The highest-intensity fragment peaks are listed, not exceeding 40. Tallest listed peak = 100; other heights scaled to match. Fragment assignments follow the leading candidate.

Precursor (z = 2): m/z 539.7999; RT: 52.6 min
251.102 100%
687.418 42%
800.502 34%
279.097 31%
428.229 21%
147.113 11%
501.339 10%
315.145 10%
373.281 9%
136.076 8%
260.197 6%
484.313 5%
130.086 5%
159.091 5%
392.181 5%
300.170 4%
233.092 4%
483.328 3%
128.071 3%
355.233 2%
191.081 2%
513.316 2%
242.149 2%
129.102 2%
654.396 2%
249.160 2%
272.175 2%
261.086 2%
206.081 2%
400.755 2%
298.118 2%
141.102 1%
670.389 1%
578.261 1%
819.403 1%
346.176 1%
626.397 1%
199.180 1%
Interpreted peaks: 147.11 (y1 +K) | 260.20 (y2 +I) | 373.28 (y3 +L) | 501.34 (y4 +Q) | 687.42 (y5 +W) | 800.50 (y6 +L) | 400.76 (y6^2) | 279.10 (b2 +DY) | 392.18 (b3 +L) | 578.26 (b4 +W) | 819.40 (b6 +QL) | 129.10 (y1-H2O) | 130.09 (y1-NH3) | 483.33 (y4-H2O) | 484.31 (y4-NH3) | 670.39 (y5-NH3) | 261.09 (b2-H2O) | 251.10 (a2) | 242.15 (internal QL) | 272.18 (internal LW-CO) | 300.17 (internal LW) | 315.15 (internal WQ) | 355.23 (internal QLI) | 428.23 (internal LWQ) | 136.08 (Imm-Y) | 159.09 (Imm-W)
Sequence: DYLWQLIK [99%]
Molecular formula: C53H79N11O13
Mass error: -0.6 ppm
Intensity explained: 93%
Cleavages seen: 6 of 7
Measured neutral mass: 1077.585 Da

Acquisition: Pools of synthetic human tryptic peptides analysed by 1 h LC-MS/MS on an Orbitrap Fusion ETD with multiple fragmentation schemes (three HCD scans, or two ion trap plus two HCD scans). Conditions of this sample: run type: standard. Fragmentation was done with HCD. No biological sample was used; the peptides were synthesised.